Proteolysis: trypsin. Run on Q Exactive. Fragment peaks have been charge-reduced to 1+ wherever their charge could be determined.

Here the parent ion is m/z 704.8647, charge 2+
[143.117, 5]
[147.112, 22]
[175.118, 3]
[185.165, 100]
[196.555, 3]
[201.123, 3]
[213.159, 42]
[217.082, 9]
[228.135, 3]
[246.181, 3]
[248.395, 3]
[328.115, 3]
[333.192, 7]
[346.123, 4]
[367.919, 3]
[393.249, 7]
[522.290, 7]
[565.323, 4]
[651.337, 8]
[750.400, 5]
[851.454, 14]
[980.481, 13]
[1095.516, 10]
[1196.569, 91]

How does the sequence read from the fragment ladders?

The precursor has m/z 704.8647 and charge 2+, which gives a neutral mass of 1407.715 Da.

Stepping through the y ions from the C-terminus, beginning from water plus a proton (19.018):
y1 147.112: +128.094 = K
y2 246.181: +99.069 = V
y3 393.249: +147.068 = F
y4 522.290: +129.041 = E
y5 651.337: +129.047 = E
y6 750.400: +99.063 = V
y7 851.454: +101.054 = T
y8 980.481: +129.027 = E
y9 1095.516: +115.035 = D
y10 1196.569: +101.053 = T
Last y -> MH+ (whole peptide): 212.15 = tentatively L/I + V, order unknown

Together the steps give {212.15}TDETVEEFVK, with each open stretch written as its mass.

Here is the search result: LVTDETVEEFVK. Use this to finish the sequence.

The gap of 212.15 is LV, calculated 212.152.
The whole peptide comes to 1407.713 Da, against 1407.715 measured.

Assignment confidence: firm, 99%
Peaks accounted for: 147.112 = y1 | 185.165 = a2 | 201.123 = internal VT | 213.159 = b2 | 217.082 = internal TD | 246.181 = y2 | 328.115 = internal TDE-H2O | 346.123 = internal TDE | 393.249 = y3 | 522.290 = y4 | 651.337 = y5 | 750.400 = y6 | 851.454 = y7 | 980.481 = y8 | 1095.516 = y9 | 1196.569 = y10